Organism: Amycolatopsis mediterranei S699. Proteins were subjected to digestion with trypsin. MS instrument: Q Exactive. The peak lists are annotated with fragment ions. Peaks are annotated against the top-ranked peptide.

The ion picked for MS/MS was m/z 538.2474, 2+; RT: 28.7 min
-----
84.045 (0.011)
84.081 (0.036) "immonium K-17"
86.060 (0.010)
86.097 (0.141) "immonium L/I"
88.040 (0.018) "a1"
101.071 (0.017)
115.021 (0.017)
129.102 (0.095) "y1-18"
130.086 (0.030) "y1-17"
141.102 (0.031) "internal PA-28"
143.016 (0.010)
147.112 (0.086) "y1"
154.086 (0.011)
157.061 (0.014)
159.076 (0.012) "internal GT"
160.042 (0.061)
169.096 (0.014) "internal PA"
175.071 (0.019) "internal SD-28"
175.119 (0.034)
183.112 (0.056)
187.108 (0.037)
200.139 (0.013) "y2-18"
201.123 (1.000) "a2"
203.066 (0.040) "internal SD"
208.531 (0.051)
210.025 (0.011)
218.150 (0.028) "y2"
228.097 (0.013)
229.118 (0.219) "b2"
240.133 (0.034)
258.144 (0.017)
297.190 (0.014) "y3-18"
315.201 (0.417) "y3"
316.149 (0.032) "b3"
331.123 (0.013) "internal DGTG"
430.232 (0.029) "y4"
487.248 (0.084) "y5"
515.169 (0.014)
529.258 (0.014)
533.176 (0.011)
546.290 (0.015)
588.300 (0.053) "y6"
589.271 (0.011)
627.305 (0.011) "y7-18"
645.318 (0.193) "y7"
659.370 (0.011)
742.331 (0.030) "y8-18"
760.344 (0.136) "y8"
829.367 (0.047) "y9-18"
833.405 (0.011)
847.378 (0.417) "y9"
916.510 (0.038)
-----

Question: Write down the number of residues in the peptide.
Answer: 11 amino acid residues.

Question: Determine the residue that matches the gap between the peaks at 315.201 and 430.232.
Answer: Gap 115.031: aspartate (D), residue mass 115.027.

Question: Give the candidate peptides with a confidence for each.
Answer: DLSDGTGDPAK
Conf.: near certain

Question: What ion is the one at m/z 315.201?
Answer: Peak at m/z 315.201, assigned y3: the last 3 residues (PAK), charge 1+.

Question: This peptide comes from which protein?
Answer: Peptidyl-prolyl cis-trans isomerase (RAM_14315, A0A9R0U865), residues 85 to 95.

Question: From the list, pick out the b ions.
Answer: b2 and b3.